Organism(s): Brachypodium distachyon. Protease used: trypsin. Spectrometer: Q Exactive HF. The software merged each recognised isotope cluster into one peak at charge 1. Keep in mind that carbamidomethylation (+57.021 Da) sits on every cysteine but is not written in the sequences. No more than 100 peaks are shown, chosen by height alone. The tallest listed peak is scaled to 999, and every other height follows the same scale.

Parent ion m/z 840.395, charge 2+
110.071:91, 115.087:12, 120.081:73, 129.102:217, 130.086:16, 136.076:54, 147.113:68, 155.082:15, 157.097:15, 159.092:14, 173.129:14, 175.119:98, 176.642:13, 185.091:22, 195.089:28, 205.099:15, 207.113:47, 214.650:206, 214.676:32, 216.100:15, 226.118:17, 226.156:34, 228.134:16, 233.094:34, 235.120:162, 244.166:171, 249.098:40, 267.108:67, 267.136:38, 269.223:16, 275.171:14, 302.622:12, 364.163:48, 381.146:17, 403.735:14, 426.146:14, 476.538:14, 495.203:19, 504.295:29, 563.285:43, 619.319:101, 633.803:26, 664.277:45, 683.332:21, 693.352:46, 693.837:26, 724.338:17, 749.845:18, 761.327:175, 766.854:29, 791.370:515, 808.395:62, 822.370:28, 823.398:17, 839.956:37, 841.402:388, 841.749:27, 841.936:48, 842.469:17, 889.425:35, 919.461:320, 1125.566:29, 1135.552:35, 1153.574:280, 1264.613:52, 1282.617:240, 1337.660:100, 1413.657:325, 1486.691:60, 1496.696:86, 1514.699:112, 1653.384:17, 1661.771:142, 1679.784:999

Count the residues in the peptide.
It has 14 residues.

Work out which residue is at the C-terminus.
That is phenylalanine (F).

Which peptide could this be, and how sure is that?
FSLRDGDKPHEMTF
Confidence: 0.99

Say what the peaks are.
m/z 267.136: y2
m/z 664.277: y5
m/z 761.327: y6
m/z 889.425: y7
m/z 766.854: y13^2
m/z 504.295: b4
m/z 619.319: b5
m/z 791.370: b7
m/z 919.461: b8
m/z 1153.574: b10
m/z 1282.617: b11
m/z 1413.657: b12
m/z 1514.699: b13
m/z 1135.552: b10-18
m/z 1264.613: b11-18
m/z 1496.696: b13-18
m/z 207.113: a2
m/z 1679.784: p
m/z 205.099: int. MT-28
m/z 226.156: int. KP
m/z 233.094: int. MT
m/z 235.120: int. PH
m/z 249.098: int. HE-18
m/z 267.108: int. HE
m/z 364.163: int. PHE
m/z 495.203: int. PHEM
m/z 110.071: immonium H
m/z 120.081: immonium F